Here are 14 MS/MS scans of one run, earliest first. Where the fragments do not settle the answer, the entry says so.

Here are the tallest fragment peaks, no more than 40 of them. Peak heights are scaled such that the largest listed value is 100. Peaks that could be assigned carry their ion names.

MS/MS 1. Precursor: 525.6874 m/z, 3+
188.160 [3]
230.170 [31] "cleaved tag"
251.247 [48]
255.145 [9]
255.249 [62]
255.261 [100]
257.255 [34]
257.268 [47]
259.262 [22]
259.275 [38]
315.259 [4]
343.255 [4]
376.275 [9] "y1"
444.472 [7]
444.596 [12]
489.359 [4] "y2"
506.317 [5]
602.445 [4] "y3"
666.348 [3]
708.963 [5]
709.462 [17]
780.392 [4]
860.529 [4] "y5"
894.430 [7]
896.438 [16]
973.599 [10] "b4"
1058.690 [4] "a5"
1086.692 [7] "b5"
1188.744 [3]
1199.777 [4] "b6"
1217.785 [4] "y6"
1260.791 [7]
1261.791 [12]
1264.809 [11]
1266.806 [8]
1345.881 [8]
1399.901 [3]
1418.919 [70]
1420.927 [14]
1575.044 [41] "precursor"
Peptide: K[+229.1629]K[+229.1629]EEIIK[+229.1629], probability 50% / K[+229.1629]K[+229.1629]EELLK[+229.1629], probability 20% / [+229.1629]-KK[+229.1629]EELLK[+229.1629], probability 5%
Neutral mass: 1574.040 Da

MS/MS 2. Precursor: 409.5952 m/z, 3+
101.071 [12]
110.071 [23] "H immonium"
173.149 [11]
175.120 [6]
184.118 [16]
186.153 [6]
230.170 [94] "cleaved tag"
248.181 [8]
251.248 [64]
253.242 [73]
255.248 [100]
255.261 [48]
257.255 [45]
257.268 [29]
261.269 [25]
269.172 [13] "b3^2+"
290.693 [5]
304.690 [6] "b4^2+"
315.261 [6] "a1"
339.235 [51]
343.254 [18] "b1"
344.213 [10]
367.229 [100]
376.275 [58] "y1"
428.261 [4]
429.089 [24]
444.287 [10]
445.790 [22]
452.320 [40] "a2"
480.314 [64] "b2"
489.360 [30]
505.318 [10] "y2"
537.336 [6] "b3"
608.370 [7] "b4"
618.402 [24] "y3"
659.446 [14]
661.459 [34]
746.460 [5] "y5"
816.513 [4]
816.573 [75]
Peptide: [+229.1629]-LHGALEK[+229.1629] as its M+1 isotope, probability 99%
Chemical formula: C50[13C]8H98N12[15N]2O14
Monoisotopic mass: 1224.7596 Da
Matched intensity: 31%
Neutral mass: 1225.764 Da (M+1 peak)

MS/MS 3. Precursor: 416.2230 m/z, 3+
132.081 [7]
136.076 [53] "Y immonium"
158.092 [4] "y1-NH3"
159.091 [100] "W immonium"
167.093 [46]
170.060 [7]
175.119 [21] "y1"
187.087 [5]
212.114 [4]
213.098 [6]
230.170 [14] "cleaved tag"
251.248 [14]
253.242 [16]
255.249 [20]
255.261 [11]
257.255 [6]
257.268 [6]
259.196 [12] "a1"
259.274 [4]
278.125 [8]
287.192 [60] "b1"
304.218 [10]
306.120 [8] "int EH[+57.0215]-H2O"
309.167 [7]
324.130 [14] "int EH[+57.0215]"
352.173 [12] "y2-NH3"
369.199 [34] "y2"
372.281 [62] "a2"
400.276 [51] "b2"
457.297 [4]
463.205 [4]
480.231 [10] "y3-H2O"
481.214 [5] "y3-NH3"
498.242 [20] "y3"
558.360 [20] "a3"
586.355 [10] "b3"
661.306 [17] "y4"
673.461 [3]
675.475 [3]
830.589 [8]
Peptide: [+229.1629]-GIWYEH[+57.0215]R, probability 75%
Neutral mass: 1245.647 Da

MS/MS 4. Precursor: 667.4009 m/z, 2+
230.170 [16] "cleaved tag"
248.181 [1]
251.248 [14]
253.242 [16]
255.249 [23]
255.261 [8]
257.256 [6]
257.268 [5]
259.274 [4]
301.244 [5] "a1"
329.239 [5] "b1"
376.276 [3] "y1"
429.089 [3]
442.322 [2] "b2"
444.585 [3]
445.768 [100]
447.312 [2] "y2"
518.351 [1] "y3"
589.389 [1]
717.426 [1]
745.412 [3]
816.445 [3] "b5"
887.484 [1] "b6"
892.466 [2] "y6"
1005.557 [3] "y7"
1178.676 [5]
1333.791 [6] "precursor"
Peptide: [+229.1629]-VLDAM[+57.0215]AAK[+229.1629], probability 35% / [+229.1629]-VLD[+57.0215]AMAAK[+229.1629], probability 5%
These differ only in where the modification sits.
Neutral mass: 1332.787 Da

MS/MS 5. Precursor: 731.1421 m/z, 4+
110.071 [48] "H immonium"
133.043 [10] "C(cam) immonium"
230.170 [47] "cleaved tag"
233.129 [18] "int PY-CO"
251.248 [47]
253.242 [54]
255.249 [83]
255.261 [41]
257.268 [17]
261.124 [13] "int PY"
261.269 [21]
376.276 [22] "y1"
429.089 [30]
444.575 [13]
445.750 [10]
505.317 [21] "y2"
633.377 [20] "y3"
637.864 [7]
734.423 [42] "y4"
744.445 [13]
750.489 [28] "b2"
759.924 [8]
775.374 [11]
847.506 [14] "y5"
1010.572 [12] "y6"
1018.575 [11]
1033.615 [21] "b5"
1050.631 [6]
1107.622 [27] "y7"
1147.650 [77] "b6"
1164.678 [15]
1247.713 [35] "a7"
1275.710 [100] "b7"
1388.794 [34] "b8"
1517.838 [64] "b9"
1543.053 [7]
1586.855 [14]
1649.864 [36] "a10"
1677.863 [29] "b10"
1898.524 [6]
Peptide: [+229.1629]-YK[+229.1629]PAN[+0.9840]NQIEC[+57.0215]HPYLTQEK[+229.1629], probability 80% / [+229.1629]-YK[+229.1629]PANN[+0.9840]QIEC[+57.0215]HPYLTQEK[+229.1629], probability 20%
These differ only in where the modification sits.
Neutral mass: 2920.539 Da

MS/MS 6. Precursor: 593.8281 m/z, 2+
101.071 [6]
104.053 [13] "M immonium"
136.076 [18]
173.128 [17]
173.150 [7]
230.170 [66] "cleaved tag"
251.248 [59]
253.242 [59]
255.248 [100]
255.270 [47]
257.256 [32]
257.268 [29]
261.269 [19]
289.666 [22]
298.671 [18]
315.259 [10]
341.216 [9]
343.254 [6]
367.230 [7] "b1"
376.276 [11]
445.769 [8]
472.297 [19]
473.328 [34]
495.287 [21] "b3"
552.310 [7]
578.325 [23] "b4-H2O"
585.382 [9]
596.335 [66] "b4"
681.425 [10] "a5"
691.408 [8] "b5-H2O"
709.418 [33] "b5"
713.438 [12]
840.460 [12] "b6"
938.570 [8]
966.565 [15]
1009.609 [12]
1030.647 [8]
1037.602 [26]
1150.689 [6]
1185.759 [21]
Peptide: [+229.1629]-HGATIMASLG, probability 99%
Chemical formula: C48[13C]4H88N13[15N]O15S
Monoisotopic mass: 1185.6379 Da
Precursor error: +3.2 ppm
Matched intensity: 29%
Neutral mass: 1185.642 Da

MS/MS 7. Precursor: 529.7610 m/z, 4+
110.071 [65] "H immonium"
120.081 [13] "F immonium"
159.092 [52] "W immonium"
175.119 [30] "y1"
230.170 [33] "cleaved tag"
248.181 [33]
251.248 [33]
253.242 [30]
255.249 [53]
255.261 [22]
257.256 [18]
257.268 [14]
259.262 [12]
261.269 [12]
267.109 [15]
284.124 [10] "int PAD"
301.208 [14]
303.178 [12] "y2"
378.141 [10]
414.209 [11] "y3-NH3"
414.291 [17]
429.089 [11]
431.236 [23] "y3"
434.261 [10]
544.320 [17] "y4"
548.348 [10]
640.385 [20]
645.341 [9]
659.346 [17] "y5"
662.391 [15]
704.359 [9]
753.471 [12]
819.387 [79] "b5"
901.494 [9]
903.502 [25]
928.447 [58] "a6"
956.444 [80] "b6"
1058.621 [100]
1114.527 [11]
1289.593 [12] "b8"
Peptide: [+229.1629]-C[+57.0215]SVAD[+57.0215]HWFPADLQQR, probability 35% / [+229.1629]-C[+57.0215]SVADH[+57.0215]WFPADLQQR, probability 5%
These differ only in where the modification sits.
Neutral mass: 2115.015 Da

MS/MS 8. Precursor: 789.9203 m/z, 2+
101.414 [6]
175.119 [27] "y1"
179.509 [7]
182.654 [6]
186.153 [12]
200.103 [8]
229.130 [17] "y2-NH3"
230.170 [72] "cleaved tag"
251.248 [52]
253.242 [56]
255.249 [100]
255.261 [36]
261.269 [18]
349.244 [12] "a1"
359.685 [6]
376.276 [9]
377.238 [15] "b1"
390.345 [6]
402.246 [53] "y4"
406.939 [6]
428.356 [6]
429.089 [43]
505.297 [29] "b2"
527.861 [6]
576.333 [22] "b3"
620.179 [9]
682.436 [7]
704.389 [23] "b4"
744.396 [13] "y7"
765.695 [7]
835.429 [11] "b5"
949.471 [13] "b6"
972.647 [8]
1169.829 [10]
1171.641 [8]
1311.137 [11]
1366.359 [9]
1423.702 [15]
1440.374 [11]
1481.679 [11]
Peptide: [+229.1629]-FQAQMNLN[+0.9840]GVAR, probability 90%
Chemical formula: C65[13C]4H112N19[15N]O20S
Monoisotopic mass: 1577.8187 Da
Precursor error: +4.6 ppm
Matched intensity: 38%
Neutral mass: 1577.826 Da

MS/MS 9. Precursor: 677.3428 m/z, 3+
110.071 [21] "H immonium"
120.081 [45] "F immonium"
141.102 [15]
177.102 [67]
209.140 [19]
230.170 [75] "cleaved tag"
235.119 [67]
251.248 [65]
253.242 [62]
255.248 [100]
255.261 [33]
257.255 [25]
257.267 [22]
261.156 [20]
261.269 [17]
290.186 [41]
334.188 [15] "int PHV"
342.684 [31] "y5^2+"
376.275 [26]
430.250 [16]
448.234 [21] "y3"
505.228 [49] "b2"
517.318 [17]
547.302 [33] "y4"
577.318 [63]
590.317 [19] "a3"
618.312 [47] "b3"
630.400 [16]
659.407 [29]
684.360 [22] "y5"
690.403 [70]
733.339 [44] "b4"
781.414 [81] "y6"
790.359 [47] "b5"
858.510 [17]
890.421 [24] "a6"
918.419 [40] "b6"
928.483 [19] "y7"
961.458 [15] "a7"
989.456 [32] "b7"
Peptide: [+229.1629]-DC[+57.0215]LN[+0.9840]GQALFPHVIC[+57.0215]R, probability 99%
Chemical formula: C85[13C]4H141N24[15N]O25S2
Monoisotopic mass: 2029.0076 Da
Precursor error: -0.5 ppm
Matched intensity: 46%
Neutral mass: 2029.007 Da

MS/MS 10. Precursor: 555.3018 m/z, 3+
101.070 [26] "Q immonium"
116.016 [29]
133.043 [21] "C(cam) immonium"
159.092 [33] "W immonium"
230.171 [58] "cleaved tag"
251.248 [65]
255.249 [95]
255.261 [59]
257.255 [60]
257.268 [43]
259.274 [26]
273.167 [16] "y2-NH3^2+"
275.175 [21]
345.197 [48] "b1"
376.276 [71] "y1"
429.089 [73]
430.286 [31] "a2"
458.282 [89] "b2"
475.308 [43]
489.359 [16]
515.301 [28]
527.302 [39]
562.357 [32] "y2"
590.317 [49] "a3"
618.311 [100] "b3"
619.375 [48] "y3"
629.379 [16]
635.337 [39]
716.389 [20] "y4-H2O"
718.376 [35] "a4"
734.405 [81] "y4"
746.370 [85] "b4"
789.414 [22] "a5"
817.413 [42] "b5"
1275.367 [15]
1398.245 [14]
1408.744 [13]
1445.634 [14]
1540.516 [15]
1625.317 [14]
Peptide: [+229.1629]-DLC[+57.0215]QALN[+0.9840]GWK[+229.1629], probability 90%
Chemical formula: C68[13C]8H120N16[15N]2O21S
Monoisotopic mass: 1662.8805 Da
Precursor error: +1.8 ppm
Matched intensity: 55%
Neutral mass: 1662.884 Da

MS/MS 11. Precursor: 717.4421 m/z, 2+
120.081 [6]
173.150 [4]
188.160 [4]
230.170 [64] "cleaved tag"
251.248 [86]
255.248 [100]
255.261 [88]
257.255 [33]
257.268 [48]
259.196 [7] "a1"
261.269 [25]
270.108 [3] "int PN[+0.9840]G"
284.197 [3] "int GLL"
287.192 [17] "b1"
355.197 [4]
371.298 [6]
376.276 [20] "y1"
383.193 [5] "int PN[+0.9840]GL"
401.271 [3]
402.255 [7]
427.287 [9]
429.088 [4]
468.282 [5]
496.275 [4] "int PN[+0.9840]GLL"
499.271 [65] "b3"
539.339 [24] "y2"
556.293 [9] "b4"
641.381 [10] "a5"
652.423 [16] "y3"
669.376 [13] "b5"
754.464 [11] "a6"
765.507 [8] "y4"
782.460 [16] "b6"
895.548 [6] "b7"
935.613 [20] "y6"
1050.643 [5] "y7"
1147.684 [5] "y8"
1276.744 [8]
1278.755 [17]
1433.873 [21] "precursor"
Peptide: [+229.1629]-GPN[+0.9840]GLLIYK[+229.1629], probability 99%
Chemical formula: C62[13C]8H114N12[15N]2O17
Monoisotopic mass: 1432.8695 Da
Precursor error: +0.1 ppm
Matched intensity: 43%
Neutral mass: 1432.870 Da

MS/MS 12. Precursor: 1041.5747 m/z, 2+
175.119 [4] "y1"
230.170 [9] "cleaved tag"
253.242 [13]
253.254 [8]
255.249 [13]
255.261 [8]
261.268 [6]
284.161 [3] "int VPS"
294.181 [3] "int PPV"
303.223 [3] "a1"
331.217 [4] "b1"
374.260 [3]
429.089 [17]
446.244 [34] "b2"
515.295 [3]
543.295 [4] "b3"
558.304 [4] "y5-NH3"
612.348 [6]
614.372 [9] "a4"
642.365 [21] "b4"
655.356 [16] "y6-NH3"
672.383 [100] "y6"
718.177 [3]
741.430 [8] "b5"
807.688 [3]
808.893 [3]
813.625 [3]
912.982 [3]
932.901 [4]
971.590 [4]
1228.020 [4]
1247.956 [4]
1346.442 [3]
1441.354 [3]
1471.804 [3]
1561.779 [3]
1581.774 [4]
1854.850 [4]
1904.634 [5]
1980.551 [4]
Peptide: [+229.1629]-TDPVVPSVTLGDPPVGFR, probability 90%
Chemical formula: C92[13C]4H153N22[15N]O28
Monoisotopic mass: 2081.1360 Da
Precursor error: -0.6 ppm
Matched intensity: 62%
Neutral mass: 2081.135 Da

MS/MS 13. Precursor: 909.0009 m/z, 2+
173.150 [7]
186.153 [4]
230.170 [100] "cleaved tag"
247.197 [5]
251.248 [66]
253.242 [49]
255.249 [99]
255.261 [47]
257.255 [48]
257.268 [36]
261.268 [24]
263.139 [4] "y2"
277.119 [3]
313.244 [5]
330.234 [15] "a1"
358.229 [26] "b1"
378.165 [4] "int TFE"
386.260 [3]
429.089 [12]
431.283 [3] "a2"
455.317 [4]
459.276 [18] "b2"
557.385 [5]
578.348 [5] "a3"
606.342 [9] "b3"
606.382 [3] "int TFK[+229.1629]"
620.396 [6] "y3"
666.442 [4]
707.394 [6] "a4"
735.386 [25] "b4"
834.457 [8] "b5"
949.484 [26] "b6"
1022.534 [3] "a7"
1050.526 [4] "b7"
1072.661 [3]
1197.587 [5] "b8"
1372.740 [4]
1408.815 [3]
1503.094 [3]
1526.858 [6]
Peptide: [+229.1629]-QTFEVDTFK[+229.1629]PF, probability 99%
Chemical formula: C81[13C]8H131N15[15N]2O23
Monoisotopic mass: 1815.9813 Da
Precursor error: +3.3 ppm
Matched intensity: 38%
Neutral mass: 1815.987 Da

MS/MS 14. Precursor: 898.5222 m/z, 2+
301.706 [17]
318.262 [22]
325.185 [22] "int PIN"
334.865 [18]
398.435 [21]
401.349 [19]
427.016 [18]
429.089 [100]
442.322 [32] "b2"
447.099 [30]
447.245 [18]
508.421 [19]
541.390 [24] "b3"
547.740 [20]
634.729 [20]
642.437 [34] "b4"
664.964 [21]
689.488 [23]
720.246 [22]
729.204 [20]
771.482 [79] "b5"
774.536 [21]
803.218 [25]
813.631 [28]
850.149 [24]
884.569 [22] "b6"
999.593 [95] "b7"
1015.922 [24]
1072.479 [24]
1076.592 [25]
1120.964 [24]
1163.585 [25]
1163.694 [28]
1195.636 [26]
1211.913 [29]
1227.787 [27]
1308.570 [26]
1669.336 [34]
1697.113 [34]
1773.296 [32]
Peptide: [+229.1629]-VIVTEIDPINALQAA, probability 80%
Neutral mass: 1795.030 Da

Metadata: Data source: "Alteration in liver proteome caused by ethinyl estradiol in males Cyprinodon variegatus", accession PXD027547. The sample is from Cyprinodon variegatus. Sample details: run type: fraction series; material: liver; sex: male; TMT mix: 5 ethinyl estradiol 100 ng/L pools and 5 solvent control (DMSO) pools; time: 7 days exposure. Proteolysis: trypsin. MS used: LTQ Orbitrap Elite.